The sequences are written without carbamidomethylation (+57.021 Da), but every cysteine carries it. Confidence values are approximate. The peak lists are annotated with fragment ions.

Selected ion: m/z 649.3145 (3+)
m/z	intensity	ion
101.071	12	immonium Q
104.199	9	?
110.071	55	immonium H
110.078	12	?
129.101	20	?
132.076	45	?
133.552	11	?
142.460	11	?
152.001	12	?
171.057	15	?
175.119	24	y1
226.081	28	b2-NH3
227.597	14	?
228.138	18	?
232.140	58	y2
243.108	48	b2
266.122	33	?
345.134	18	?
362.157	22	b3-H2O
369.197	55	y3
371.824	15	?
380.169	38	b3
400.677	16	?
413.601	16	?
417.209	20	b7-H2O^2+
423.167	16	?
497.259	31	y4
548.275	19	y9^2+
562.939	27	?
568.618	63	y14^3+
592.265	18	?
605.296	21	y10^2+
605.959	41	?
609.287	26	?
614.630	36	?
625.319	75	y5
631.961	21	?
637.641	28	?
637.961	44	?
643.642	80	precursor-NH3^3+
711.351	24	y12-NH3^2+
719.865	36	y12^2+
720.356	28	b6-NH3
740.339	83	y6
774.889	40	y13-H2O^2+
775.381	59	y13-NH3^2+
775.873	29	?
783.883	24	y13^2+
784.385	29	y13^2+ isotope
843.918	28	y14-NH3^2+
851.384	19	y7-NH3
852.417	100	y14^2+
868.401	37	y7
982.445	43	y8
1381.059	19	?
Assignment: NQHQTKNLNQDQQHGR
Est. probability: 0.99
Other candidates: nothing close
Modifications: none; Chemical formula: C77H124N32O28; Calculated monoisotopic mass: 1944.9263 Da; Error: -2.4 ppm; Share of listed intensity explained: 68%; Organism: Homo sapiens; Measured neutral mass: 1944.922 Da; Residues the ladder does not order: N1-Q2, T5-K6

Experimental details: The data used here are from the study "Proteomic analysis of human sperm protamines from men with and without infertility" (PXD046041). Organism(s): Homo sapiens. The study assesses protamine isoforms and post-translational modifications in human sperm to find how they differ in infertile men with reduced sperm motility or low sperm count. Sperm from fertile normozoospermic men, infertile asthenozoospermic men and infertile oligoasthenoteratozoospermic men were analysed by top-down and bottom-up LC-MS. These bottom-up runs digest gel-isolated protamine bands with trypsin, chymotrypsin or elastase. Experimental condition: material: sperm; extract: acid-extracted protamines, gel bands of protamine 1 and 2. Digested with trypsin. The data come from Orbitrap Fusion Lumos.